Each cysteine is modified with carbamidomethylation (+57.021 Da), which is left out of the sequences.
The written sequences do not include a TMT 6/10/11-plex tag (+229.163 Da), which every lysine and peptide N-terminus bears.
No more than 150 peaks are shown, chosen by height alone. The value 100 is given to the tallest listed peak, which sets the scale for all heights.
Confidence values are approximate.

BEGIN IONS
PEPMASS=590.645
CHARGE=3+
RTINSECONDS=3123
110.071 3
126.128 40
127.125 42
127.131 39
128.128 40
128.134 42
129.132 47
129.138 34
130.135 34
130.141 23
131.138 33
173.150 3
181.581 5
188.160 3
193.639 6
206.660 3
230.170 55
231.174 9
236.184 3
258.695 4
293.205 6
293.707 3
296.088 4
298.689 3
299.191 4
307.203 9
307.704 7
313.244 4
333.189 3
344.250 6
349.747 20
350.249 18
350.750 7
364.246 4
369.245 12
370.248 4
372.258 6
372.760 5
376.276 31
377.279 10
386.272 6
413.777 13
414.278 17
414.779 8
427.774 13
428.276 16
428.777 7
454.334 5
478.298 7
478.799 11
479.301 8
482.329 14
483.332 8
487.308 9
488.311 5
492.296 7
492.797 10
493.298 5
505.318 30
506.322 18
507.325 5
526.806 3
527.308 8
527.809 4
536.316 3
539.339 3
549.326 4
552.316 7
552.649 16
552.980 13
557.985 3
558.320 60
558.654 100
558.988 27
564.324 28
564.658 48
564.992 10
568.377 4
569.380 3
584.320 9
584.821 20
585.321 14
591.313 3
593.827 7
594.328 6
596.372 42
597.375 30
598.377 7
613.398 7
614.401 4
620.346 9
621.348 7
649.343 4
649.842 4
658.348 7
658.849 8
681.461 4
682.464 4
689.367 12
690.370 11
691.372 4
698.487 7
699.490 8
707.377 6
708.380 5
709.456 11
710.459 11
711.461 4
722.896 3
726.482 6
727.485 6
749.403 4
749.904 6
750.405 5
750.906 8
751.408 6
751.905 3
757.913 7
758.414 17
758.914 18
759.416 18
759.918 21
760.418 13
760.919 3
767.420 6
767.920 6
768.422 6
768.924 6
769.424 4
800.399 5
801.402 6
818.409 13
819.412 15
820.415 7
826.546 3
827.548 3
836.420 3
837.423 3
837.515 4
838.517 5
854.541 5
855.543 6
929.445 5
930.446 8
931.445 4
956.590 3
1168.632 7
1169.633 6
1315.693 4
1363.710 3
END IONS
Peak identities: 376.276 y1 | 505.318 y2 | 620.346 y3 | 386.272 b1 | 193.639 b1^2+ | 613.398 b3 | 307.203 b3^2+ | 726.482 b4 | 854.541 b5 | 427.774 b5^2+ | 492.296 b6^2+ | 487.308 y2-H2O | 689.367 y4-H3PO4 | 818.409 y5-H3PO4 | 482.329 b2-NH3 | 596.372 b3-NH3 | 298.689 b3-NH3^2+ | 709.456 b4-NH3 | 837.515 b5-NH3 | 526.806 b7-H3PO4^2+ | 584.320 b8-H3PO4^2+ | 698.487 a4 | 826.546 a5 | 557.985 parent-H3PO4^3+ | 230.170 intact tag | 126.128 reporter ion | 127.125 reporter ion | 127.131 reporter ion | 128.128 reporter ion | 128.134 reporter ion | 129.132 reporter ion | 129.138 reporter ion | 130.135 reporter ion | 130.141 reporter ion | 131.138 reporter ion | 231.174 intact tag isotope | 307.704 b3^2+ isotope | 377.279 y1 isotope | 483.332 b2-NH3 isotope | 488.311 y2-H2O isotope | 506.322 y2 isotope | 507.325 y2 2nd isotope | 597.375 b3-NH3 isotope | 598.377 b3-NH3 2nd isotope | 614.401 b3 isotope | 621.348 y3 isotope | 827.548 a5 isotope
Likeliest peptide: RLNLQES[+79.9663]DEK (near certain, 99%)
Chemical formula: C66[13C]8H127N18[15N]2O27P | Explained intensity: 46% | Bond coverage: 8 of 9 | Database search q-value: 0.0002 | Protein match: AP2 domain transcription factor, putative (PF3D7_1107800, Q8IIS4) | Position in protein: 213-222 | Order taken from the database: L2-N3

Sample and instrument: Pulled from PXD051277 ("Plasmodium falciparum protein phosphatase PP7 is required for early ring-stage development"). Taxonomy: Plasmodium falciparum 3D7. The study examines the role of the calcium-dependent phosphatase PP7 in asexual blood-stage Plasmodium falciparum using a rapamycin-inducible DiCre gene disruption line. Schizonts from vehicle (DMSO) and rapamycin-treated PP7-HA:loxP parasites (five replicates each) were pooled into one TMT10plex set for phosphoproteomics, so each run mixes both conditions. The sample: strain: 3D7 DiCre PP7-HA:loxP; material: schizonts (saponin-lysed parasite pellet); medium: RPMI 1640 with Albumax II in human erythrocytes; extract: SMOAC phosphopeptide enrichment, basic reversed-phase fractionation; tmt channels: vehicle (DMSO) vs rapamycin-induced PP7 disruption, 5 each; fraction: fraction 4. Proteins were subjected to digestion with trypsin. Instrument: Orbitrap Eclipse (fragmentation by HCD).